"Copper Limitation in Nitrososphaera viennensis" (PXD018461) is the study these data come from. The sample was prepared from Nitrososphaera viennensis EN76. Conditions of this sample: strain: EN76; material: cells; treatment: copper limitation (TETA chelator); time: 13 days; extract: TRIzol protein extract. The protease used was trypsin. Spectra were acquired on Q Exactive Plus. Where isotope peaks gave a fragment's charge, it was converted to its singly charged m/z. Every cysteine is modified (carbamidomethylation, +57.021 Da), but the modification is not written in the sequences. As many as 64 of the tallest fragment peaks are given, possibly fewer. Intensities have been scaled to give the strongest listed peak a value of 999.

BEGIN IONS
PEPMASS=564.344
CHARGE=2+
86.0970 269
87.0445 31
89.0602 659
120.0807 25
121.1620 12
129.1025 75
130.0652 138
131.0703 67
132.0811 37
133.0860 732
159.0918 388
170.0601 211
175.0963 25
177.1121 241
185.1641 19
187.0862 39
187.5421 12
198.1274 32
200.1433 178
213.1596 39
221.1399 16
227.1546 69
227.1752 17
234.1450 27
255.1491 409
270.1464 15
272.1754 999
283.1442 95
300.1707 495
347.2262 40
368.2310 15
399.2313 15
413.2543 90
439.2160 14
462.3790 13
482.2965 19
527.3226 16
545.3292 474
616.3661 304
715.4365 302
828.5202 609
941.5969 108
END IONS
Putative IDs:
1. WLLVAPTLSK | very high
Monoisotopic mass: 1126.6750 Da
Bonds covered: 7 of 9
From protein: Putative alpha/beta hydrolase fold protein (NVIE_002500, A0A060HLJ6)
Protein positions: 47-56
Stretches of unproven order: P6-T7, S9-K10
Assigned peaks: 272.1754 = a2, 828.5202 = y8, 300.1707 = b2, 545.3292 = y5, 159.0918 = immonium W, 616.3661 = y6, 715.4365 = y7, 86.0970 = immonium L/I, 941.5969 = y9, 413.2543 = b3, 129.1025 = y1-H2O, 347.2262 = y3, 213.1596 = internal-LV, 234.1450 = y2, 185.1641 = internal-LV-CO, 227.1752 = internal-LL, 527.3226 = y5-H2O, 270.1464 = internal-APT